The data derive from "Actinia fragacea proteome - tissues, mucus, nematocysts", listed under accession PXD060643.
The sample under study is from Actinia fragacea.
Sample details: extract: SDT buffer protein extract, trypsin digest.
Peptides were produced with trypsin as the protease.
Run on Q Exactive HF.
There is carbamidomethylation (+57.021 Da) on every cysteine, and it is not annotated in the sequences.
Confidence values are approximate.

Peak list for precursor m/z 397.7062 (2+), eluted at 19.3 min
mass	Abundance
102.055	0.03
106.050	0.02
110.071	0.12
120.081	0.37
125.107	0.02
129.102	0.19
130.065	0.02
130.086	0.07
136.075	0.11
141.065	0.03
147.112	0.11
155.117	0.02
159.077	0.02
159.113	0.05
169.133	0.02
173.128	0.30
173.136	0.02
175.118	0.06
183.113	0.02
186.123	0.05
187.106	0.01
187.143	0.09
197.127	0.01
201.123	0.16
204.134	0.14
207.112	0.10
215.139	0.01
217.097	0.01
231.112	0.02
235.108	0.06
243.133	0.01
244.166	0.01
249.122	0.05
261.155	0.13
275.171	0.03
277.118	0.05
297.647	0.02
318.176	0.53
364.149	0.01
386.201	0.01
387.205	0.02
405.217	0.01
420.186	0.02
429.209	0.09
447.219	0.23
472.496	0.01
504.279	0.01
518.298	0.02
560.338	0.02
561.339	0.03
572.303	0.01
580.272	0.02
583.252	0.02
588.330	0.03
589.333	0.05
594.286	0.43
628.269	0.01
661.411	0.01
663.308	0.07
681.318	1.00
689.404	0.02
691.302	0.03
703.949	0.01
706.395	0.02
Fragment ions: 120.081 -> immonium F, 129.102 -> y1-H2O, 130.086 -> y1-NH3, 147.112 -> y1, 173.128 -> a2, 183.113 -> b2-H2O, 186.123 -> y2-H2O, 187.106 -> y2-NH3, 201.123 -> b2, 204.134 -> y2, 207.112 -> internal SF-CO, 217.097 -> internal SF-H2O, 235.108 -> internal SF, 275.171 -> y3, 297.647 -> y6²⁺, 387.205 -> b4-H2O, 405.217 -> b4, 429.209 -> y5-H2O, 447.219 -> y5, 594.286 -> y6, 663.308 -> y7-H2O, 681.318 -> y7
Best match: LSFGDAGK (very high, 99%)
Formula: C35H55N9O12
Calculated mass: 793.3970 Da
Share of listed intensity explained: 66%
Backbone bonds with an ion: 7 of 7
Precursor neutral mass: 793.398 Da